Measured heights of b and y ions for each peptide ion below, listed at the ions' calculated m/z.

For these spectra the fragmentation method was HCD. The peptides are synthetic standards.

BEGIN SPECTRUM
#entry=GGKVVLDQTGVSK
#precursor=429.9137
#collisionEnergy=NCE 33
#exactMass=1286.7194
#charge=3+
#m/z | intensidad | asignación
115.050 | 4 | b2
147.113 | 21 | y1
234.145 | 81 | y2
243.145 | 20 | b3
246.145 | 4 | y5^2
277.687 | 2 | b6^2
333.213 | 12 | y3
335.200 | 6 | b7^2
342.214 | 71 | b4
390.235 | 57 | y4
441.282 | 100 | b5
491.282 | 50 | y5
554.366 | 26 | b6
571.314 | 8 | b12^2
619.341 | 9 | y6
669.393 | 11 | b7
734.368 | 15 | y7
797.452 | 3 | b8
847.452 | 1 | y8
END SPECTRUM

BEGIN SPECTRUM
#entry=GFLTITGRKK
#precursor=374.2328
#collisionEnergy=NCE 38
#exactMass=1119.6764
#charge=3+
#m/z | intensidad | asignación
147.113 | 18 | y1
205.097 | 11 | b2
244.669 | 1 | y4^2
275.208 | 7 | y2
295.193 | 9 | y5^2
351.735 | 8 | y6^2
402.259 | 7 | y7^2
458.801 | 2 | y8^2
488.330 | 19 | y4
589.378 | 100 | y5
702.462 | 29 | y6
803.510 | 15 | y7
END SPECTRUM

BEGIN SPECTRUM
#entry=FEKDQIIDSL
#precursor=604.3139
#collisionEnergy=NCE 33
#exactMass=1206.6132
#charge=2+
#m/z | intensidad | asignación
132.102 | 49 | y1
219.134 | 100 | y2
277.118 | 20 | b2
324.653 | 4 | b5^2
334.161 | 14 | y3
381.195 | 7 | b6^2
405.213 | 8 | b3
437.737 | 1 | b7^2
447.245 | 4 | y4
495.251 | 7 | b8^2
520.240 | 26 | b4
648.299 | 60 | b5
761.383 | 90 | b6
874.467 | 21 | b7
931.509 | 13 | y8
989.494 | 16 | b8
1060.552 | 3 | y9
1076.526 | 3 | b9
END SPECTRUM

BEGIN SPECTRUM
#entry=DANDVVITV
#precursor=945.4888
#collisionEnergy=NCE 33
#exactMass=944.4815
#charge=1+
#m/z | intensidad | asignación
187.071 | 15 | b2
219.134 | 9 | y2
301.114 | 29 | b3
416.141 | 100 | b4
515.210 | 60 | b5
614.278 | 15 | b6
END SPECTRUM

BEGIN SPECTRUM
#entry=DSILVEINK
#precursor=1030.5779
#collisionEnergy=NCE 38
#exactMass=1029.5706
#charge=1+
#m/z | intensidad | asignación
147.113 | 8 | y1
203.066 | 11 | b2
261.156 | 36 | y2
316.150 | 100 | b3
374.240 | 13 | y3
429.234 | 52 | b4
503.282 | 10 | y4
528.303 | 8 | b5
602.351 | 5 | y5
657.345 | 2 | b6
715.435 | 1 | y6
END SPECTRUM

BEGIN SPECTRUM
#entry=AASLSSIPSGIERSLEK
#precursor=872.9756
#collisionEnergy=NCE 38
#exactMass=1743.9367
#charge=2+
#m/z | intensidad | asignación
143.081 | 6 | b2
147.113 | 2 | y1
230.114 | 14 | b3
343.198 | 4 | b4
430.230 | 2 | b5
476.271 | 2 | y4
517.262 | 2 | b6
558.306 | 7 | y10^2
632.373 | 5 | y5
761.415 | 2 | y6
931.521 | 6 | y8
1018.553 | 4 | y9
1115.605 | 100 | y10
1228.690 | 6 | y11
1315.722 | 8 | y12
1402.754 | 9 | y13
END SPECTRUM

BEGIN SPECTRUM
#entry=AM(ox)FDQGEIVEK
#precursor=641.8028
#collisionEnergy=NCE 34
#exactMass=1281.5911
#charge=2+
#m/z | intensidad | asignación
147.113 | 30 | y1
219.080 | 100 | b2
276.155 | 43 | y2
366.148 | 12 | b3
375.224 | 53 | y3
481.175 | 8 | b4
488.308 | 35 | y4
609.234 | 2 | b5
617.350 | 6 | y5
674.372 | 48 | y6
795.298 | 3 | b7
802.430 | 33 | y7
908.382 | 2 | b8
917.457 | 53 | y8
1064.526 | 95 | y9
END SPECTRUM